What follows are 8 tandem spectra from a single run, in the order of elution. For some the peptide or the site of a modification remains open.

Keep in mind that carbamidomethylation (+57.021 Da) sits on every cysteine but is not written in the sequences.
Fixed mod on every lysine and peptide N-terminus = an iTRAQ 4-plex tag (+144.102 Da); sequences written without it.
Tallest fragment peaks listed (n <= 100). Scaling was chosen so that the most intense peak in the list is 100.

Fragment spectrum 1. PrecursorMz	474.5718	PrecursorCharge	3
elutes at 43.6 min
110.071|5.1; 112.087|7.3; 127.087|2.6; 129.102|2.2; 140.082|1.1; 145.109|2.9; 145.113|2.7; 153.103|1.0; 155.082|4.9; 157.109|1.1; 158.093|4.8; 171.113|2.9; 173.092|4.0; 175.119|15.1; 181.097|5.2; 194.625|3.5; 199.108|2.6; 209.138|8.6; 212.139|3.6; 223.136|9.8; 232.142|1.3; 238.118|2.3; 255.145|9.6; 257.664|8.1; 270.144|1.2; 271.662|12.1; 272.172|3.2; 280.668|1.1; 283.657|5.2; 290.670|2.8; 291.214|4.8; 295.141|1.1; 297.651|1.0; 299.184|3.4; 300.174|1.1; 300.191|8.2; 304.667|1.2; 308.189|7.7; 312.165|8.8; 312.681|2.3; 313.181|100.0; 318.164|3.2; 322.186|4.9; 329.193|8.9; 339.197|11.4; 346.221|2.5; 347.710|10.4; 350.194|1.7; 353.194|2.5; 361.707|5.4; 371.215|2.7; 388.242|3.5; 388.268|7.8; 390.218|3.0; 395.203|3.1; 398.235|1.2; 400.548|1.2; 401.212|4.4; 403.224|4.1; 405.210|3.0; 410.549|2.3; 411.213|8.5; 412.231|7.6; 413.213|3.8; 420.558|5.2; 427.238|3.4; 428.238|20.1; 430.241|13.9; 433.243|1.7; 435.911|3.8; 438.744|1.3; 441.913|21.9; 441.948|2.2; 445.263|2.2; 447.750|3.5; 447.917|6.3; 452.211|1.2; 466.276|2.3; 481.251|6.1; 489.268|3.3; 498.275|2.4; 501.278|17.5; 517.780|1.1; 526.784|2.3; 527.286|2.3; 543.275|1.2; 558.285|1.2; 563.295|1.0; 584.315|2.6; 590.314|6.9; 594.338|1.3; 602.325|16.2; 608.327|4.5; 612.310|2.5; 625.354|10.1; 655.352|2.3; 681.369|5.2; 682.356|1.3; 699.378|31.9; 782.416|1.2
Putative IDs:
1) SRGPT[+79.9663]PTATGPR (confidence 99%)
Chemical formula: C53[13C]3H97N19[15N]O21P
Intensity explained: 66%
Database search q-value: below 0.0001
Observed mass: 1420.694 Da
Peak labels:
mz,ion
112.087,immonium R-NH3
127.087,internal GP-CO
145.109,cleaved tag
155.082,internal GP
157.109,y1-H2O
158.093,y1-NH3
171.113,internal PT-CO
173.092,internal TA
175.119,y1
181.097,internal PT-H2O
194.625,b2++
199.108,internal PT
223.136,b3++
232.142,b1
255.145,y2-NH3
270.144,internal PTA
271.662,b4++
272.172,y2
312.165,y3-NH3
313.181,b5-H3PO4++
329.193,y3
350.194,y7++
361.707,b6-H3PO4++
371.215,b2-NH3
388.242,b2
412.231,y4-H2O
413.213,y4-NH3
428.238,b3-NH3
430.241,y4
441.913,parent-H3PO4+++
445.263,b3
447.750,b8-H3PO4++
452.211,b7-H2O++
498.275,b9-H3PO4++
501.278,y5
526.784,b10-H3PO4++
527.286,b10-H3PO4++ isotope
584.315,y6-H2O
602.325,y6
625.354,b5-H3PO4
681.369,y7-H2O
682.356,y7-NH3
699.378,y7
782.416,y8-H3PO4

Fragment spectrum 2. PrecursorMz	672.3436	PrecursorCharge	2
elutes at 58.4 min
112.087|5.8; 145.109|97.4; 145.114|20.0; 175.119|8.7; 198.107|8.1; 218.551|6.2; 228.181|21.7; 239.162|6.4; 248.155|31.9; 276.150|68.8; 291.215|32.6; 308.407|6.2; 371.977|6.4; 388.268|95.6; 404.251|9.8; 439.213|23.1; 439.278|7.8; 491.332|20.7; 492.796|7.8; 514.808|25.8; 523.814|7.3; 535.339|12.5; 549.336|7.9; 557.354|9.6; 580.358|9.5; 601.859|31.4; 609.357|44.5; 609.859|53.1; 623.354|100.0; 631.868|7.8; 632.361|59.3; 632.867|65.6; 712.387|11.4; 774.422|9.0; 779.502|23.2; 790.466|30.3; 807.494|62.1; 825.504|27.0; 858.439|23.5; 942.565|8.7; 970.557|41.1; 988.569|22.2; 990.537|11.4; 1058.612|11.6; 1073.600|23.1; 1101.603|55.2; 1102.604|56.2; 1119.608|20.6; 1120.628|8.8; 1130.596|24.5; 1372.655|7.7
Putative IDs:
1) MYPPRS[+79.9663]PK (confidence 98%)
Chemical formula: C52[13C]6H95N14[15N]2O16PS
Intensity explained: 42%
Observed mass: 1342.673 Da
Peak labels:
mz,ion
112.087,immonium R-NH3
145.109,cleaved tag
248.155,a1
276.150,b1
291.215,y1
388.268,y2
404.251,y6-H3PO4++
439.213,b2
623.354,parent-H3PO4++
807.494,y6-H3PO4
858.439,b6-H3PO4
970.557,y7-H3PO4

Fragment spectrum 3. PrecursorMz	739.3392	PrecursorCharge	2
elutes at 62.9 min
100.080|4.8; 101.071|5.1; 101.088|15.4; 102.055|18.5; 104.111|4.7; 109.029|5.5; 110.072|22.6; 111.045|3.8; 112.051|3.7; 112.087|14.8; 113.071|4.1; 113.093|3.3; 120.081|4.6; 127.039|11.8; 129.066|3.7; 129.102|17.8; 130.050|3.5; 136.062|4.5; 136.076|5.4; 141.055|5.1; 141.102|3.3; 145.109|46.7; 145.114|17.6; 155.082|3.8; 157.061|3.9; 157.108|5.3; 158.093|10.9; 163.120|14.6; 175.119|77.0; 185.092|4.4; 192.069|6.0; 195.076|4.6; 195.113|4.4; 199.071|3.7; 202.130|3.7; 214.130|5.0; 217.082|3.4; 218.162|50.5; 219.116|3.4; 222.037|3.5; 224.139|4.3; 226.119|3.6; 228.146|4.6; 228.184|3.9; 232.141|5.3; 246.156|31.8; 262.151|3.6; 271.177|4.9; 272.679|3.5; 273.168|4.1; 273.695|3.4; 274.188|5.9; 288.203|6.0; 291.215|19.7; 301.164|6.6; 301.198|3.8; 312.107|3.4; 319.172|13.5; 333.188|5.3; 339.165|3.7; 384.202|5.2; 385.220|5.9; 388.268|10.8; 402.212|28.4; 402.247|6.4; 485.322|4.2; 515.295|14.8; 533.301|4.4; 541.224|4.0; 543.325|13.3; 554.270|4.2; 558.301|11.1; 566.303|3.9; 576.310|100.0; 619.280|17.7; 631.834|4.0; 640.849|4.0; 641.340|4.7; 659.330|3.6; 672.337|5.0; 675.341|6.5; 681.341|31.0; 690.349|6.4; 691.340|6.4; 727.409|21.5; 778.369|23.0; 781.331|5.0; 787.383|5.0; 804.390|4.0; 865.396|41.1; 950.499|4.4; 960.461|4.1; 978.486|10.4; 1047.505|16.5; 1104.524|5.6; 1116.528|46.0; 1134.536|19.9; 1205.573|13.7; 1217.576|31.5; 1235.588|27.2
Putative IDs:
1) TSS[+79.9663]LSSDSSNLR (confidence 99%)
Chemical formula: C52[13C]3H97N17[15N]O27P
Intensity explained: 49%
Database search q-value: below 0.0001
Observed mass: 1476.664 Da
Peak labels:
mz,ion
112.087,immonium R-NH3
113.093,immonium R-NH3 isotope
145.109,cleaved tag
157.108,y1-H2O
158.093,y1-NH3
175.119,y1
218.162,a1
246.156,b1
271.177,y2-NH3
288.203,y2
333.188,b2
385.220,y3-NH3
402.212,b3-H3PO4
402.247,y3
515.295,b4-H3PO4
558.301,y5-H2O
576.310,y5
690.349,parent-H3PO4++
691.340,y6
778.369,y7
804.390,b7-H3PO4
865.396,y8
978.486,y9
1047.505,y10-H3PO4
1134.536,y11-H3PO4
1205.573,b11-H3PO4

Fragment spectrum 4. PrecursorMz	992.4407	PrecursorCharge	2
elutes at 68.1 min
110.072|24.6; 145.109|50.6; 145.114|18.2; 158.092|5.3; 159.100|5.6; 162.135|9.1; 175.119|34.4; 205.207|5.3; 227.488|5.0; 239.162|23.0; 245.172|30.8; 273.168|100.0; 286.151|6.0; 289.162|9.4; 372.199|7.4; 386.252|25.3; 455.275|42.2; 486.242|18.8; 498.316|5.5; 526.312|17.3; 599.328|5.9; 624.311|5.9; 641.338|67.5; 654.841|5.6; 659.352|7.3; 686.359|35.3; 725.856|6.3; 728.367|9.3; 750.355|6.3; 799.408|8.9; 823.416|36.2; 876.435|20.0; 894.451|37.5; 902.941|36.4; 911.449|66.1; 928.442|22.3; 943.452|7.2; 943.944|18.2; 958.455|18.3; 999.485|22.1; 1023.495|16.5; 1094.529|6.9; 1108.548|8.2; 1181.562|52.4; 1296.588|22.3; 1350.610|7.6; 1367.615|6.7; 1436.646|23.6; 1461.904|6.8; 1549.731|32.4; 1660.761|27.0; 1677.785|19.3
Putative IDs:
1) QLS[+79.9663]ADSAEAHSLNM[+15.9949]NR (confidence 90%)
2) QLSADS[+79.9663]AEAHSLNM[+15.9949]NR (confidence 5%)
The doubt is over which residue is modified.
Chemical formula: C73[13C]3H127N25[15N]O32PS
Intensity explained: 67%
Observed mass: 1982.867 Da
Peak labels, taking the likeliest candidate:
mz,ion
110.072,immonium H
145.109,cleaved tag
158.092,y1-NH3
175.119,y1
245.172,a1
273.168,b1
289.162,y2
372.199,y3-CH4SO
386.252,b2
455.275,b3-H3PO4
486.242,y4-CH4SO
526.312,b4-H3PO4
599.328,y5-CH4SO
641.338,b5-H3PO4
686.359,y6-CH4SO
725.856,b13-H3PO4++
728.367,b6-H3PO4
750.355,y6
799.408,b7-H3PO4
823.416,y7-CH4SO
894.451,y8-CH4SO
928.442,b8-H3PO4
943.452,parent-H3PO4++
958.455,y8
999.485,b9-H3PO4
1023.495,y9-CH4SO
1094.529,y10-CH4SO
1181.562,y11-CH4SO
1296.588,y12-CH4SO

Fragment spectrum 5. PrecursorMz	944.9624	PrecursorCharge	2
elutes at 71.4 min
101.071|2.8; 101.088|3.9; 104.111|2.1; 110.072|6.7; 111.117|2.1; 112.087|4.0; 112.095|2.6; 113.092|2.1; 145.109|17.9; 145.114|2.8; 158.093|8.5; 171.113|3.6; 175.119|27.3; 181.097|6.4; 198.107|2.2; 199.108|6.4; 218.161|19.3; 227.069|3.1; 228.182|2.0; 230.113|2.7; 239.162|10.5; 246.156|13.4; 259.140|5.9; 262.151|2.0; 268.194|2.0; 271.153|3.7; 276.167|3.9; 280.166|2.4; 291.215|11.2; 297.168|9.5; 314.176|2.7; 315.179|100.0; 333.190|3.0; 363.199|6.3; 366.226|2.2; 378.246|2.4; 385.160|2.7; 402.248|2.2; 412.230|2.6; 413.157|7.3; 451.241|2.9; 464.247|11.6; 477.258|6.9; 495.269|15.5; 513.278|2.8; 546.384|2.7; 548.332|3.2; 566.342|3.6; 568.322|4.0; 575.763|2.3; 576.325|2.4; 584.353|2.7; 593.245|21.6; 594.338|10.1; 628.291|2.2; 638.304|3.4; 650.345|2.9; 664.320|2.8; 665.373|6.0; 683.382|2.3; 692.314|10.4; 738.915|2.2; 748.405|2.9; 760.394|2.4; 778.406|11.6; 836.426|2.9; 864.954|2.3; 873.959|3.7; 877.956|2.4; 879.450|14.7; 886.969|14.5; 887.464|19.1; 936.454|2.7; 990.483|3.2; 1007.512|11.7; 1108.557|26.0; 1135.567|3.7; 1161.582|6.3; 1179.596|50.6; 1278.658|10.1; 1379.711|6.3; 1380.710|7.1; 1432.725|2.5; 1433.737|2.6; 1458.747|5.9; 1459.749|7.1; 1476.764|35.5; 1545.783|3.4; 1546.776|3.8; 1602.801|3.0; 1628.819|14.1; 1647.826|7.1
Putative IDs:
1) TS[+79.9663]PTVATQTGASVTSTR (confidence 99%)
Chemical formula: C71[13C]3H130N22[15N]O32P
Intensity explained: 68%
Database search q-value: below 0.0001
Observed mass: 1887.910 Da
Peak labels:
mz,ion
101.071,immonium Q
112.087,immonium R-NH3
145.109,cleaved tag
158.093,y1-NH3
171.113,internal VA
175.119,y1
181.097,internal PT-H2O
199.108,internal PT
218.161,a1
230.113,internal TQ
246.156,b1
259.140,y2-NH3
276.167,y2
315.179,b2-H3PO4
363.199,y3
385.160,a2
412.230,b3-H3PO4
413.157,b2
464.247,y4
513.278,b4-H3PO4
593.245,b4-H2O
650.345,y6
683.382,b6-H3PO4
692.314,b5-H2O
760.394,y8-H2O
778.406,y8
879.450,y9
936.454,parent-NH3++
990.483,y10-NH3
1007.512,y10
1108.557,y11
1161.582,y12-H2O
1179.596,y12
1278.658,y13
1379.711,y14
1380.710,y14 isotope
1458.747,y15-H2O
1459.749,y15-NH3
1476.764,y15
1545.783,y16-H3PO4
1546.776,y16-H3PO4 isotope

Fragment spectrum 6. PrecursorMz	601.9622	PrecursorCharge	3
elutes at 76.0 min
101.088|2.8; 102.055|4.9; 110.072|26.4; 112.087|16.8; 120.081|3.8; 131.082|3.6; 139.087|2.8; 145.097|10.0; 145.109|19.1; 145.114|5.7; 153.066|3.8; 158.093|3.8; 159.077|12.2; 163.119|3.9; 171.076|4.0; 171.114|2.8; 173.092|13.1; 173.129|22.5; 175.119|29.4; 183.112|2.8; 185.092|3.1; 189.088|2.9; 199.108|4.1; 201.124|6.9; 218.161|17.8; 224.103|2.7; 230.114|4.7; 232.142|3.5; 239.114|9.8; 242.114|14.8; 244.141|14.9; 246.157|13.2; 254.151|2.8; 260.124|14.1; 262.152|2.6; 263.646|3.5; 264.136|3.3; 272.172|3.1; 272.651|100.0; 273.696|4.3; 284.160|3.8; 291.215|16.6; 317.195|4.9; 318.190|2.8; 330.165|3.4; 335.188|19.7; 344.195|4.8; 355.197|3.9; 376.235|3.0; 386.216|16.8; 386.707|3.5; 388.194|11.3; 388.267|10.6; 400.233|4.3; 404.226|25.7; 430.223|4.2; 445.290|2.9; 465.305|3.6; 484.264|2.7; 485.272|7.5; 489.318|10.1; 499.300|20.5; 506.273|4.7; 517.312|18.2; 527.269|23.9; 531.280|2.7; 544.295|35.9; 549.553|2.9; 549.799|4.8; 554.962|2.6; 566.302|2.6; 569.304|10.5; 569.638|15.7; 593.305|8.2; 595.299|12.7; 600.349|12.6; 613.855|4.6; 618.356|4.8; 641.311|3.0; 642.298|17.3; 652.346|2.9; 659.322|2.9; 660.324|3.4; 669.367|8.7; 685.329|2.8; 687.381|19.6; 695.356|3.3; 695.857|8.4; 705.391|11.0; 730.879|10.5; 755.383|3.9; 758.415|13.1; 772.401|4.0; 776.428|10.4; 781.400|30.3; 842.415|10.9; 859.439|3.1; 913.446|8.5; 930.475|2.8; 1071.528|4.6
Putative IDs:
1) TASLTSAASIDGS[+79.9663]RSR (confidence 75%)
2) TASLTSAASIDGSRS[+79.9663]R (confidence 25%)
The doubt is over which residue is modified.
Observed mass: 1802.865 Da
Peak labels, taking the likeliest candidate:
mz,ion
112.087,immonium R-NH3
131.082,internal AS-CO
145.109,cleaved tag
158.093,y1-NH3
159.077,internal AS
171.076,internal TS-H2O
173.129,internal SL-CO
175.119,y1
183.112,internal SL-H2O
189.088,internal TS
201.124,internal SL
218.161,a1
230.114,internal SAA
242.114,internal TSA-H2O
244.141,y2-H2O
246.157,b1
260.124,internal TSA
262.152,y2
272.651,y5-H3PO4++
317.195,b2
330.165,y6-H3PO4++
376.235,a3
386.216,b3-H2O
386.707,y7-H3PO4++
404.226,b3
430.223,y8-H3PO4++
489.318,a4
499.300,b4-H2O
517.312,b4
544.295,y5-H3PO4
569.304,parent-H3PO4+++
569.638,parent-H3PO4+++ isotope
595.299,y12-H3PO4++
600.349,b5-H2O
618.356,b5
659.322,y6-H3PO4
687.381,b6-H2O
695.356,y14-H3PO4++
705.391,b6
730.879,y15-H3PO4++
758.415,b7-H2O
772.401,y7-H3PO4
776.428,b7
859.439,y8-H3PO4
930.475,y9-H3PO4

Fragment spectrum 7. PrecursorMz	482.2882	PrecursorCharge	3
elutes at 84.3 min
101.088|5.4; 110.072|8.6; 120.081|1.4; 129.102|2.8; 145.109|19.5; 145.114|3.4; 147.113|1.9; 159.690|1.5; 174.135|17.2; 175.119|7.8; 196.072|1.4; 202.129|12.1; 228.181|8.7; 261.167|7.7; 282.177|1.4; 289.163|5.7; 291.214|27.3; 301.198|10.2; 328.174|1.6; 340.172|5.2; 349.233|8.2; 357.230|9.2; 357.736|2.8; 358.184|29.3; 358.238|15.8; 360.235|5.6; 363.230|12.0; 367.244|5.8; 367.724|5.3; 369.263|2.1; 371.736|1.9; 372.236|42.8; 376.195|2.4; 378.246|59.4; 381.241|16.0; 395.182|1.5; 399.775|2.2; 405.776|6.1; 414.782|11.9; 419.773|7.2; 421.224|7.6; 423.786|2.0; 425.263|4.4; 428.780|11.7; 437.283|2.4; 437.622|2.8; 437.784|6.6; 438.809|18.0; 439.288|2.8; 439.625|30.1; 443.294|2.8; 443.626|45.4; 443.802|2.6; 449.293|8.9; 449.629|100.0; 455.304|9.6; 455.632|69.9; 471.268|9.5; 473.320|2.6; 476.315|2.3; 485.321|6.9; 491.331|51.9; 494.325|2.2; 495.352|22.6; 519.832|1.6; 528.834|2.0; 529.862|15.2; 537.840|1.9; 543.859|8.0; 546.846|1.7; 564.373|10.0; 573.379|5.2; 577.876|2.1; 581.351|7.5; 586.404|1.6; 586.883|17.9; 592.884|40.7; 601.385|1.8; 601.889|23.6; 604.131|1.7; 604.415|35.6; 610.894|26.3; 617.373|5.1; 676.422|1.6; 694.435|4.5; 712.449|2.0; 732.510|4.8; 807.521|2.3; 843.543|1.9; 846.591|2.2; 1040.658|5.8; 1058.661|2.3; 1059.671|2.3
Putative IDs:
1) GSS[+79.9663]LKILSK (confidence 99%)
Chemical formula: C53[13C]9H114N14[15N]3O19P
Intensity explained: 49%
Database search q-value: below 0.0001
Observed mass: 1443.843 Da
Peak labels:
mz,ion
145.109,cleaved tag
174.135,a1
202.129,b1
261.167,a2
289.163,b2
291.214,y1
358.184,b3-H3PO4
360.235,y2-H2O
372.236,b5-H3PO4++
378.246,y2
421.224,b5++
428.780,b6-H3PO4++
438.809,y5++
449.629,parent-H3PO4+++
471.268,b4-H3PO4
473.320,y3-H2O
485.321,b7-H3PO4++
491.331,y3
495.352,y6++
528.834,b8-H3PO4++
529.862,y7-H3PO4++
573.379,y8-H3PO4++
586.404,y4-H2O
604.415,y4

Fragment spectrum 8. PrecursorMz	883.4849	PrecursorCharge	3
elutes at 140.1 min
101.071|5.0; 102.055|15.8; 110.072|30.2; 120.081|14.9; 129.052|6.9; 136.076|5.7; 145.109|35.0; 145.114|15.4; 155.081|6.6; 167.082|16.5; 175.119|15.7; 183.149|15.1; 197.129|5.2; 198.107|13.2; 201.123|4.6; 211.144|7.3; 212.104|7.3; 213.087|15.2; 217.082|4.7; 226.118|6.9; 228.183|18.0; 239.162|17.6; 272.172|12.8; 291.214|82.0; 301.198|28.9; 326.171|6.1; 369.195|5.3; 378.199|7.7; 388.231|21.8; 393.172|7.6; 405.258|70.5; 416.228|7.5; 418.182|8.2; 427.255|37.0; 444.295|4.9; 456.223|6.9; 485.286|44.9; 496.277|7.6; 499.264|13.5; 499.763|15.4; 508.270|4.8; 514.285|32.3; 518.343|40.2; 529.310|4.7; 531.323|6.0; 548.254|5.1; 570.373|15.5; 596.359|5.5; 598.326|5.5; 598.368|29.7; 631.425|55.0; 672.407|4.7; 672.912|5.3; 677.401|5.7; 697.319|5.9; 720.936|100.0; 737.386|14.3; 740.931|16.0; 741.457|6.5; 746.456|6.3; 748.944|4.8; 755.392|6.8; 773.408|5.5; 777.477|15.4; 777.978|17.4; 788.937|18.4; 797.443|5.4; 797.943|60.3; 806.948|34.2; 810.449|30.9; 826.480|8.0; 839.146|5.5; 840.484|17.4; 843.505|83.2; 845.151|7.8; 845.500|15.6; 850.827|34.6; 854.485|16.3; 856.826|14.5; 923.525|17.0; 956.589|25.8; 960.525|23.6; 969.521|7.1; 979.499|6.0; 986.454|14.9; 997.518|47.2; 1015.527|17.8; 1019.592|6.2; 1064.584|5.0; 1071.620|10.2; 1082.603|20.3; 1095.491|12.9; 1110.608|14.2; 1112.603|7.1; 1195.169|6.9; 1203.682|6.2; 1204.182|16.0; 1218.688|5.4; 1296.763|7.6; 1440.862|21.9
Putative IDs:
1) RGSS[+79.9663]PGSLEIPKDLPDILNK (confidence 50%)
2) RGS[+79.9663]SPGSLEIPKDLPDILNK (confidence 30%)
3) RGSSPGS[+79.9663]LEIPKDLPDILNK (confidence 15%)
The doubt is over which residue is modified.
Observed mass: 2647.433 Da
Peak labels, taking the likeliest candidate:
mz,ion
102.055,immonium E
145.109,cleaved tag
155.081,internal PG
183.149,internal IP-CO
201.123,internal SL
211.144,internal IP
213.087,internal PD
291.214,y1
326.171,internal DLP
378.199,b7-H3PO4++
388.231,y2-NH3
405.258,y2
418.182,b7-H2O++
427.255,b3-H2O
485.286,internal PKD
499.264,b9-H3PO4++
499.763,b9-H3PO4++ isotope
514.285,b4-H3PO4
518.343,y3
548.254,b9++
598.368,internal IPKD
631.425,y4
672.407,y9++
672.912,y9++ isotope
720.936,y10++
746.456,y5
755.392,b7-H3PO4
777.477,y11++
777.978,y11++ isotope
797.943,b13-H3PO4++
810.449,internal PKDLPD
826.480,y6-NH3
843.505,y6
850.827,parent-H3PO4+++
854.485,b14-H3PO4++
956.589,y7
960.525,b16-H3PO4++
997.518,b9-H3PO4
1071.620,y8
1095.491,b9
1110.608,b10-H3PO4
1440.862,y10

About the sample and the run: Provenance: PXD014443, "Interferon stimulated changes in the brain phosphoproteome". Species: Mus musculus. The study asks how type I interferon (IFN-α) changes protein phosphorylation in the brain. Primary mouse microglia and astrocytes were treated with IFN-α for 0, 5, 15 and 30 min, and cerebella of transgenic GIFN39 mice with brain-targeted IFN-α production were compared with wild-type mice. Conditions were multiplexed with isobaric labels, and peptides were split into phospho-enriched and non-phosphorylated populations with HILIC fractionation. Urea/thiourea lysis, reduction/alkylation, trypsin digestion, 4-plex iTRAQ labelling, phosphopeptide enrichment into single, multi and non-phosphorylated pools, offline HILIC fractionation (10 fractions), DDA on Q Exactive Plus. Sample conditions: material: primary astrocytes; extract: singly phosphorylated peptides; fraction: 2. The digestion used trypsin.